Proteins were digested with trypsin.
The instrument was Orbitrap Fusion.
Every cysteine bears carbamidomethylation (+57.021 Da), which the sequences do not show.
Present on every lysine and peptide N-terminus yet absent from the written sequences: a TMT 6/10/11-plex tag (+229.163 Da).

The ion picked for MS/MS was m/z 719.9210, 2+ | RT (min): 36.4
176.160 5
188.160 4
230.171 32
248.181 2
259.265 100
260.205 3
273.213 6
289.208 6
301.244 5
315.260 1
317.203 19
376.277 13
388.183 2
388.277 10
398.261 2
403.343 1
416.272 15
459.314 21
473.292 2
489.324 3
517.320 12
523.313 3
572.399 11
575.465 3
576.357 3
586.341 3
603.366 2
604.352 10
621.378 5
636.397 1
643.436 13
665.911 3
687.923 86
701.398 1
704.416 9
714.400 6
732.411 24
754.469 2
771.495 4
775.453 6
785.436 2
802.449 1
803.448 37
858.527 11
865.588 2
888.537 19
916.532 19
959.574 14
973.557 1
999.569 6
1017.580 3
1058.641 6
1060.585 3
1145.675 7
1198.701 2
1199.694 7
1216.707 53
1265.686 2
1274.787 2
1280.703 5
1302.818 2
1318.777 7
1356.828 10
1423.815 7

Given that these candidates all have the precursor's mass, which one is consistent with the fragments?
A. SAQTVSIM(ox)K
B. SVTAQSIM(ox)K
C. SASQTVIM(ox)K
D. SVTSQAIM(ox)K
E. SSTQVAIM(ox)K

Option D.

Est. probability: 99%
Labelled peaks: 376.277 is y1; 523.313 is y2; 636.397 is y3; 317.203 is b1; 416.272 is b2; 517.320 is b3; 604.352 is b4; 732.411 is b5; 803.448 is b6; 916.532 is b7; 459.314 is y2-CH4SO; 572.399 is y3-CH4SO; 643.436 is y4-CH4SO; 771.495 is y5-CH4SO; 858.527 is y6-CH4SO; 959.574 is y7-CH4SO; 1058.641 is y8-CH4SO; 398.261 is b2-H2O; 586.341 is b4-H2O; 714.400 is b5-H2O; 785.436 is b6-H2O; 999.569 is b8-CH4SO; 289.208 is a1; 388.277 is a2; 489.324 is a3; 576.357 is a4; 704.416 is a5; 775.453 is a6; 888.537 is a7; 687.923 is precursor-CH4SO++; 388.183 is int TSQA; 230.171 is tag ion